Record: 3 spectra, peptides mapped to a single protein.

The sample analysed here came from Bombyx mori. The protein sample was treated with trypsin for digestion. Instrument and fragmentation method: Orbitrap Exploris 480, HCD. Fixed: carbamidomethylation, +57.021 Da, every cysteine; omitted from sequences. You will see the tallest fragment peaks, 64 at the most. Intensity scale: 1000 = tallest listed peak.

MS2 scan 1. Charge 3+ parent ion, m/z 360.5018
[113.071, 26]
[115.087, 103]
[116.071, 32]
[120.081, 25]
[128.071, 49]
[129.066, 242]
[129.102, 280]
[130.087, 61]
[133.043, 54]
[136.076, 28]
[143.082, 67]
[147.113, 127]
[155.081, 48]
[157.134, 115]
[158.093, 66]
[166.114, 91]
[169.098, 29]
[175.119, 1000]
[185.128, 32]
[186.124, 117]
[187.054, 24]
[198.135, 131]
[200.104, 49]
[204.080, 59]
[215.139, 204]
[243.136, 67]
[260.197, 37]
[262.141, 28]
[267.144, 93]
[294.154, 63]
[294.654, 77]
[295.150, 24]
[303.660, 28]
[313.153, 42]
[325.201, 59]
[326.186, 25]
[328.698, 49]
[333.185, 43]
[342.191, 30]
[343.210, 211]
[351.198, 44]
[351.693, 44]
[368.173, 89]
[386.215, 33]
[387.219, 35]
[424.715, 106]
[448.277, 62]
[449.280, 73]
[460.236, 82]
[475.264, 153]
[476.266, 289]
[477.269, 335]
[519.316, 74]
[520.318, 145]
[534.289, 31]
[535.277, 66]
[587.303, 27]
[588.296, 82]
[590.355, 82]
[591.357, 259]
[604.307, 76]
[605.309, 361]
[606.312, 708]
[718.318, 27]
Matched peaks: 175.119 y1 | 166.114 y2++ | 267.144 y4++ | 368.173 y6++ | 424.715 y7++ | 460.236 y8++ | 158.093 y1-NH3 | 718.318 y6-NH3 | 133.043 a1 | 204.080 a2
Rank 1: CALSDSDRR [0.99]

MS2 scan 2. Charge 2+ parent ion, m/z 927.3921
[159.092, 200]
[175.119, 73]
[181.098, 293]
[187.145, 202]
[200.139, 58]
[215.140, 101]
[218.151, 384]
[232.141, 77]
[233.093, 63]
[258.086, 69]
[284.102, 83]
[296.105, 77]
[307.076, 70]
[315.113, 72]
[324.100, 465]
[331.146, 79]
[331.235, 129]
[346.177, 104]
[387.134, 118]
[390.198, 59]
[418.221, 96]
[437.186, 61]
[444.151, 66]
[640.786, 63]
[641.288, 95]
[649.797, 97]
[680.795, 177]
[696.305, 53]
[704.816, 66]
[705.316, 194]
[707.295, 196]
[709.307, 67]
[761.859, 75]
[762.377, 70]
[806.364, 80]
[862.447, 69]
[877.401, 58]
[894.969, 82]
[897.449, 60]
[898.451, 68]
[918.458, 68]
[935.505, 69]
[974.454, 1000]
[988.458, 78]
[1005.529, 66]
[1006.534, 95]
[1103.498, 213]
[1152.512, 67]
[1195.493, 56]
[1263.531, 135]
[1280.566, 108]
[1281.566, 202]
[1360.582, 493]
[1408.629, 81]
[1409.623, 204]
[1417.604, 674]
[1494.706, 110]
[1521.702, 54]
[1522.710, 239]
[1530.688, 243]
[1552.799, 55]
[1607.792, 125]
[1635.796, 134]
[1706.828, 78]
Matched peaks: 175.119 y1 | 232.141 y2 | 418.221 y3 | 707.295 y5 | 806.364 y6 | 877.401 y7 | 974.454 y8 | 1103.498 y9 | 1263.531 y10 | 1360.582 y11 | 680.795 y11++ | 1417.604 y12 | 709.307 y12++ | 1530.688 y13 | 324.100 b2 | 437.186 b3 | 296.105 a2 | 315.113 int GPC | 331.146 int CLG | 387.134 int PCE | 159.092 imm(W)
Rank 1: YCLGPCEPAVCEWGR [0.99]

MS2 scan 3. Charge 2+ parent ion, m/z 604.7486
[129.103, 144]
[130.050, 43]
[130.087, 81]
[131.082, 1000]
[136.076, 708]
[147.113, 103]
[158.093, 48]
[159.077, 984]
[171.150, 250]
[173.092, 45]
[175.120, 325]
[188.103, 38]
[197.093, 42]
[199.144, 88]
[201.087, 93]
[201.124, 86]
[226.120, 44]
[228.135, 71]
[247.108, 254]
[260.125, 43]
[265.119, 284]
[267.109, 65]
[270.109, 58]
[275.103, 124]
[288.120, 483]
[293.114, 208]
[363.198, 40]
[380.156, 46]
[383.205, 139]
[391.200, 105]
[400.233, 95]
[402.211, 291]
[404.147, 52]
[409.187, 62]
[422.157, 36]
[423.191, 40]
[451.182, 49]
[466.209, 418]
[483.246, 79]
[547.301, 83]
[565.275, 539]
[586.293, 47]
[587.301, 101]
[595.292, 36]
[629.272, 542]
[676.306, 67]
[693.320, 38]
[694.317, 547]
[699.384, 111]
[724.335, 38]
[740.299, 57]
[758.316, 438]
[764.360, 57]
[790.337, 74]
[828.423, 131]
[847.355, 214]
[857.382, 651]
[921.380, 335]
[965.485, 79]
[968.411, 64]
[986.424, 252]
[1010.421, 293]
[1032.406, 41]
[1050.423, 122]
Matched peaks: 175.120 y1 | 409.187 y3 | 466.209 y4 | 629.272 y5 | 758.316 y6 | 921.380 y7 | 1050.423 y8 | 159.077 b2 | 288.120 b3 | 451.182 b4 | 158.093 y1-NH3 | 402.211 y4-CH4SO | 565.275 y5-CH4SO | 694.317 y6-CH4SO | 740.299 y6-H2O | 857.382 y7-CH4SO | 986.424 y8-CH4SO | 1032.406 y8-H2O | 270.109 b3-H2O | 131.082 a2 | 260.125 a3 | 423.191 a4 | 173.092 int AE-CO | 201.087 int AE | 265.119 int EY-CO | 275.103 int EY-H2O | 293.114 int EY | 404.147 int EYE-H2O | 422.157 int EYE | 136.076 imm(Y)
Rank 1: SAEYEYGSM[+15.9949]R [0.99]

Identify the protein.
Cuticlin-1 (A0A8R1WID7).

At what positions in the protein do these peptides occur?
SAEYEYGSMR (161-170), CALSDSDRR (171-179), YCLGPCEPAVCEWGR (577-591).

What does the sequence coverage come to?
They cover 34 of 704 residues (5%).